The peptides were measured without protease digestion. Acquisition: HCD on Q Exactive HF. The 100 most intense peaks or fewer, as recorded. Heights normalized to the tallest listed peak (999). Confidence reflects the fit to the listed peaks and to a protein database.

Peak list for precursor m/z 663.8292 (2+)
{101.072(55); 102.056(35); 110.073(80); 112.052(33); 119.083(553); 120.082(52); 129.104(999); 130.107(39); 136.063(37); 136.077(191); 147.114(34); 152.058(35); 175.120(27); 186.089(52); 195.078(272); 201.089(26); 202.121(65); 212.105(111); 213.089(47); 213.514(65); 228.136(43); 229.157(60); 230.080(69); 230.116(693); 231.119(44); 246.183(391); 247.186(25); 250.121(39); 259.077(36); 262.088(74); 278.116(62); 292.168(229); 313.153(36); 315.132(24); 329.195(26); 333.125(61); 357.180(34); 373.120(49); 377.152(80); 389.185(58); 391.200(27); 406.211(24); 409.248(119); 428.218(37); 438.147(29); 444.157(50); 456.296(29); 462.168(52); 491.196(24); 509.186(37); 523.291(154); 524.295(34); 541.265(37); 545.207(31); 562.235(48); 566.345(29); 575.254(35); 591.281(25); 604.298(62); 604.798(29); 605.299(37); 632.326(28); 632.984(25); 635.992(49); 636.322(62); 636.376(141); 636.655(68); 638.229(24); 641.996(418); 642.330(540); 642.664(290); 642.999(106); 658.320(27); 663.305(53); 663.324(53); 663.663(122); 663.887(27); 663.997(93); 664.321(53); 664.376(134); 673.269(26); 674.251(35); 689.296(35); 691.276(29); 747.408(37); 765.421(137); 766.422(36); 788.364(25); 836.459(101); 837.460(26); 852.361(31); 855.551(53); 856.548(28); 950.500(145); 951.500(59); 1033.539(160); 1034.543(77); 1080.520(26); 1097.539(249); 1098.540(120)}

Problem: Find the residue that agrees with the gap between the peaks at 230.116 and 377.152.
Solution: The separation is 147.036, consistent with methionine (M) with oxidation at residue mass 147.035.

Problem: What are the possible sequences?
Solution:
1. TQM[+15.9949]NAELNYKV, almost certain, 99%

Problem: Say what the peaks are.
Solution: 230.116 [b_2], 246.183 [y_2], 1097.539 [y_9], 136.077 [immonium Y], 1033.539 [y_9-CH4SO], 523.291 [y_4], 950.500 [y_8], 636.376 [y_5], 765.421 [y_6], 1098.540 [y_9 iso1], 409.248 [y_3], 212.105 [b_2-H2O], 836.459 [y_7], 377.152 [b_3], 1034.543 [y_9-CH4SO iso1], 202.121 [a_2], 604.298 [y_10-H2O^2+], 333.125 [internal-M[+15.9949]NA], 229.157 [y_2-NH3], 951.500 [y_8 iso1], 101.072 [immonium Q], 462.168 [internal-M[+15.9949]NAE], 562.235 [b_5], 213.089 [b_2-NH3], 231.119 [b_2 iso1], 605.299 [y_10-H2O^2+ iso2], 747.408 [y_6-H2O], 428.218 [internal-NAEL], 313.153 [b_3-CH4SO], 766.422 [y_6 iso1], 674.251 [b_6-NH3], 102.056 [immonium E], 524.295 [y_4 iso1], 357.180 [internal-ELN], 545.207 [b_5-NH3], 691.276 [b_6], 604.798 [y_10-H2O^2+ iso1], 391.200 [internal-LNY], 673.269 [b_6-H2O], 837.460 [y_7 iso1], 1080.520 [y_9-NH3], 247.186 [y_2 iso1], 491.196 [b_4], 315.132 [internal-NAE], 406.211 [internal-NYK]